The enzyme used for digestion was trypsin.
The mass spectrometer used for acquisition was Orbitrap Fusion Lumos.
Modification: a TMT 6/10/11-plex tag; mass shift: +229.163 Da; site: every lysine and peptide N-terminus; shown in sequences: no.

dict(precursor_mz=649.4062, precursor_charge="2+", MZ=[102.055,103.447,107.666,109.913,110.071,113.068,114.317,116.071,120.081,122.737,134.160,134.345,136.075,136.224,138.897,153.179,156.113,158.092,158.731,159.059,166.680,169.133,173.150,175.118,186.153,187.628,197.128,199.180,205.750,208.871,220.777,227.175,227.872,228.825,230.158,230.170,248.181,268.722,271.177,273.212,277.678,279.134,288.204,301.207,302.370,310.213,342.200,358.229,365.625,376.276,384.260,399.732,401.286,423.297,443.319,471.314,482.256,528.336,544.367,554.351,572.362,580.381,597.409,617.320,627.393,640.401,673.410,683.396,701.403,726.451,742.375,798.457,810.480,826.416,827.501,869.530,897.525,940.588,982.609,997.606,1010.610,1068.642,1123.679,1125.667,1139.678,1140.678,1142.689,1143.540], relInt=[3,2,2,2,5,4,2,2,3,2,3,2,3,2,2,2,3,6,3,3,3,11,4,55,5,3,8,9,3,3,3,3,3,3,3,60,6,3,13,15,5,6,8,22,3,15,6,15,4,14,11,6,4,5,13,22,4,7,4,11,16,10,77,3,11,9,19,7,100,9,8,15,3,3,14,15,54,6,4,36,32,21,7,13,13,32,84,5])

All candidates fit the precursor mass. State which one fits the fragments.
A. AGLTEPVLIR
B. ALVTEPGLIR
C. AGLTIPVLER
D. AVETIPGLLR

Choice A (AGLTEPVLIR). The b and y ion matches total 16 for A, 8 for B, 10 for C and 8 for D.

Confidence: almost certain, 99%
Peak labels: immonium E (102.055), y1-NH3 (158.092), PV-CO internal (169.133), y1 (175.118), PV internal (197.128), LI-CO internal (199.180), LI internal (227.175), intact tag (230.170), y2-NH3 (271.177), a1 (273.212), y2 (288.204), b1 (301.207), PVL internal (310.213), b2 (358.229), y3-NH3 (384.260), y3 (401.286), PVLI internal (423.297), a3 (443.319), b3 (471.314), a4 (544.367), b4-H2O (554.351), b4 (572.362), y5-NH3 (580.381), y5 (597.409), parent-H2O²⁺ (640.401), a5 (673.410), b5-H2O (683.396), b5 (701.403), y6 (726.451), b6 (798.457), y7-NH3 (810.480), y7 (827.501), a7 (869.530), b7 (897.525), y8 (940.588), a8 (982.609), y9 (997.606), b8 (1010.610)